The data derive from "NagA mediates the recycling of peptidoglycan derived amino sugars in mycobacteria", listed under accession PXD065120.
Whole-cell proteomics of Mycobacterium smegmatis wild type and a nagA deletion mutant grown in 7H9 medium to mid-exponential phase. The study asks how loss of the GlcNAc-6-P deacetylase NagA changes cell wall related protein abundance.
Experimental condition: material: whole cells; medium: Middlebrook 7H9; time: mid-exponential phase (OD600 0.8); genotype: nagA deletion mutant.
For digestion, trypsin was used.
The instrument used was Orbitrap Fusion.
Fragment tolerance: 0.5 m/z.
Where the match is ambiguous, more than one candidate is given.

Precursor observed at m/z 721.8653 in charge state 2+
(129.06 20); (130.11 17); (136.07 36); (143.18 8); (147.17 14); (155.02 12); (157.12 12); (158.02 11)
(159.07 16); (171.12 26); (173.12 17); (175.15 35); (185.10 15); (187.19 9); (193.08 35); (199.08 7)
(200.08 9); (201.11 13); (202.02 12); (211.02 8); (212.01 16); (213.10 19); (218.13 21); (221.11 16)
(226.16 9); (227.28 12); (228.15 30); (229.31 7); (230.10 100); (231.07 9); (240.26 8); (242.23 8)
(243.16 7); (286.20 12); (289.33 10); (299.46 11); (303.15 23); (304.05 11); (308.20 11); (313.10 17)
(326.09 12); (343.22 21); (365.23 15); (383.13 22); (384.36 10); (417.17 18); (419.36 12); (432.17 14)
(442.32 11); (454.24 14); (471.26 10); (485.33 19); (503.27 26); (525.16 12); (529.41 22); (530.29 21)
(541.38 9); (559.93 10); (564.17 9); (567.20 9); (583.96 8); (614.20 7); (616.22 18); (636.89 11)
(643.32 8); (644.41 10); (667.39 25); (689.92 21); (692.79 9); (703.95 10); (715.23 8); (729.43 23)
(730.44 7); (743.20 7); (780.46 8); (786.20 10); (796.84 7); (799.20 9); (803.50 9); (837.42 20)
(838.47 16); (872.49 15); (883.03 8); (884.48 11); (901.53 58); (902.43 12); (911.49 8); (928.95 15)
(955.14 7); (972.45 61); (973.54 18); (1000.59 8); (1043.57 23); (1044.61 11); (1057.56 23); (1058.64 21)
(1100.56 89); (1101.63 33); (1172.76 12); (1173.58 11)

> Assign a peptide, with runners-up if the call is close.
DNLGAAGDLLAEQR (prob. 99%)

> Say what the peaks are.
ion	m/z
y1	175.15
y2	303.15
y3	432.17
y4	503.27
y5	616.22
y6	729.43
y8	901.53
y9	972.45
y10	1043.57
y11	1100.56
b2	230.10
b3	343.22
b5	471.26
y1-H2O	157.12
y2-NH3	286.20
y8-NH3	884.48
b2-H2O	212.01
b2-NH3	213.10
b3-NH3	326.09
b4-NH3	383.13
b5-NH3	454.24
b6-NH3	525.16
y6 M+1	730.44
y8 M+1	902.43
y9 M+1	973.54
y10 M+1	1044.61
y11 M+1	1101.63

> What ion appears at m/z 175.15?
m/z 175.15 is y1: the last residue (R), charge 1+.

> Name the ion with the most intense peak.
m/z 230.10 is identified as b2, representing the first 2 residues (DN), charge 1+.